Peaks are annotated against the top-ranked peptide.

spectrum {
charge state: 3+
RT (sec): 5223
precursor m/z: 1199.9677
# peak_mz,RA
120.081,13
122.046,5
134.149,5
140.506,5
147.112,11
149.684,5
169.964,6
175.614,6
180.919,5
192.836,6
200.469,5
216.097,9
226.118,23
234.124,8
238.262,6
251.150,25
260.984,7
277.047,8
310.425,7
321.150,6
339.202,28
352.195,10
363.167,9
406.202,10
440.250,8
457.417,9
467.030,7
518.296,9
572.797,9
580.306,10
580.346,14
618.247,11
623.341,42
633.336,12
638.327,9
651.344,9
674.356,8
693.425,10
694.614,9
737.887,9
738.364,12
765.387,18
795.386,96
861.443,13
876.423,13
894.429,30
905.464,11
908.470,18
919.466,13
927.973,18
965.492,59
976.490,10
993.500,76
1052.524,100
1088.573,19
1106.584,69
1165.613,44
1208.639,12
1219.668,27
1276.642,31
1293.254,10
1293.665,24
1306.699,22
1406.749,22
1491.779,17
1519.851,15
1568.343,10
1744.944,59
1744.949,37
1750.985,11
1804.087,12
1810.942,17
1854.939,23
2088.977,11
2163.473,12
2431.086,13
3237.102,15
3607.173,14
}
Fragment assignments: 147.112 y1 +K | 623.341 y5 | 738.364 y6 +D | 795.386 y7 +G | 908.470 y8 +I | 965.492 y9 +G | 1052.524 y10 +S | 1165.613 y11 +L | 1293.665 y12 +Q | 1406.749 y13 +L | 1744.949 y16 +PQL | 251.150 b2 +LH | 352.195 b3 +T | 580.306 b5 +ID | 651.344 b6 +A | 765.387 b7 +N | 894.429 b8 +E | 993.500 b9 +V | 1106.584 b10 +I | 1219.668 b11 +L | 1306.699 b12 +S | 1491.779 b15 +GGA | 518.296 y4-H2O | 1276.642 y12-NH3 | 638.327 y12-H2O 2+ | 633.336 b6-H2O | 876.423 b8-H2O | 1088.573 b10-H2O | 216.097 internal NT | 226.118 internal PQ | 339.202 internal PQL | 363.167 internal FNT | 440.250 internal TPQL | 580.346 internal PQLLQ | 693.425 internal PQLLQL | 120.081 imm(F)
Candidates:
* LHTIDANEVILSGGAFNTPQLLQLSGIGDSEFLK (99%)
Molecular formula: C161H257N41O52; Cleavages seen: 22 of 33; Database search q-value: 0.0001; Taxon: Staphylococcus aureus; Measured neutral mass: 3596.881 Da

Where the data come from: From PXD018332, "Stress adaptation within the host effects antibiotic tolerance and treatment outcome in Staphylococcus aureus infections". Sample origin: Staphylococcus aureus. The sample: extract: insoluble protein fraction, trypsin digest. The proteins were cleaved with trypsin. MS used: Q Exactive.